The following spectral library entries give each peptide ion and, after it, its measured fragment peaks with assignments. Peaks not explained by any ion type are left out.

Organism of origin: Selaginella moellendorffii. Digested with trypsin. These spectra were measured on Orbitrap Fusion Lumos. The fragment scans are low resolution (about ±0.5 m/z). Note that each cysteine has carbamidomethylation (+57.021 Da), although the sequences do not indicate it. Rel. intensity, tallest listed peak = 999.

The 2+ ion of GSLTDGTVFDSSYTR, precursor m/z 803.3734
m_z: 359.33, intensity: 82, id: b4; m_z: 439.36, intensity: 78, id: y3; m_z: 596.45, intensity: 75, id: y5-NH3; m_z: 613.49, intensity: 197, id: y5
m_z: 614.41, intensity: 216, id: b7-H2O; m_z: 615.50, intensity: 72, id: b7-H2O M+1; m_z: 675.17, intensity: 297, id: y12++; m_z: 728.54, intensity: 330, id: y6
m_z: 729.45, intensity: 98, id: y6 M+1; m_z: 731.64, intensity: 365, id: b8 or y13++; m_z: 794.74, intensity: 999, id: precursor-H2O++; m_z: 860.63, intensity: 113, id: b9-H2O
m_z: 875.64, intensity: 916, id: y7; m_z: 876.62, intensity: 498, id: y7 M+1; m_z: 974.66, intensity: 451, id: y8; m_z: 993.66, intensity: 99, id: b10
m_z: 1075.79, intensity: 78, id: y9; m_z: 1132.75, intensity: 323, id: y10; m_z: 1133.80, intensity: 250, id: y10 M+1; m_z: 1247.81, intensity: 331, id: y11
m_z: 1248.73, intensity: 186, id: y11 M+1; m_z: 1348.89, intensity: 85, id: y12
Confidence: 99%

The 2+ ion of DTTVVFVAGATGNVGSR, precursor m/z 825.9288
m_z: 532.42, intensity: 227, id: y5; m_z: 589.46, intensity: 661, id: y6; m_z: 690.53, intensity: 385, id: y7; m_z: 734.53, intensity: 222, id: a7
m_z: 761.46, intensity: 225, id: y8; m_z: 762.58, intensity: 343, id: b7; m_z: 815.63, intensity: 363, id: b8-H2O; m_z: 816.82, intensity: 999, id: precursor-H2O++
m_z: 818.66, intensity: 721, id: y9; m_z: 889.60, intensity: 423, id: y10; m_z: 961.80, intensity: 738, id: b10; m_z: 962.76, intensity: 246, id: b10 M+1
m_z: 1062.83, intensity: 378, id: b11; m_z: 1063.74, intensity: 206, id: b11 M+1; m_z: 1101.76, intensity: 221, id: b12-H2O; m_z: 1135.96, intensity: 315, id: y12
m_z: 1332.96, intensity: 303, id: b14
Confidence: 99%